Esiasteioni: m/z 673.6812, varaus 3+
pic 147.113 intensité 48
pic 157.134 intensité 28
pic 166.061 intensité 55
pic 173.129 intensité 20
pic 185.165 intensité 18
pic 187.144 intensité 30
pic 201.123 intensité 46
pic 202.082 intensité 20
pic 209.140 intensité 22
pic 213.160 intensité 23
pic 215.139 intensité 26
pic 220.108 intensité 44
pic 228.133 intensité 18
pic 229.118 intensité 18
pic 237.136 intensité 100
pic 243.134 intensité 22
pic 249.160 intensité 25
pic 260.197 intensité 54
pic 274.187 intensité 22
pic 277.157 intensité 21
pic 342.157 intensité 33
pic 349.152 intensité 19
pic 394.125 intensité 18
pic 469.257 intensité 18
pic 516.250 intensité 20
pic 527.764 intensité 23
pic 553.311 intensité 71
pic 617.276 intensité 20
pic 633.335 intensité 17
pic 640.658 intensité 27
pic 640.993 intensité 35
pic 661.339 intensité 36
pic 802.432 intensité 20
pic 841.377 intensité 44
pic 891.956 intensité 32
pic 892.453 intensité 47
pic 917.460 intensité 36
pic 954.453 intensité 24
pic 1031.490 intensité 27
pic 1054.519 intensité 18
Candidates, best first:
1) VHSNFLGPLHDLEANDLK (90%)
PTMs: none
Formula: C90H139N25O28
Theoretical neutral mass: 2018.0221 Da
Mass error: -0.2 ppm
Bonds covered: 8 of 17
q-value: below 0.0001
Source protein: Uncharacterized protein (NEMVEDRAFT_v1g160716, A7RMW0)
Location: 133-150
Organism: Nematostella vectensis
Residues whose order the peaks leave open: S3-L6, G7-L9, L12-D16
Annotation: y1 at 147.113, a2 at 209.140, b2 at 237.136, y2 at 260.197, internal SNF at 349.152, y9 2+ at 527.764, y17 3+ at 640.658, y17 3+ iso1 at 640.993, y12 2+ at 661.339, y7 at 802.432, y16 2+ at 891.956, y16 2+ iso1 at 892.453, y8 at 917.460, y9 at 1054.519

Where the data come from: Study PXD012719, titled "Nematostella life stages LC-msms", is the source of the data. Source species: Nematostella vectensis. The digest was prepared with trypsin. MS instrument: Q Exactive | fragmentation: HCD.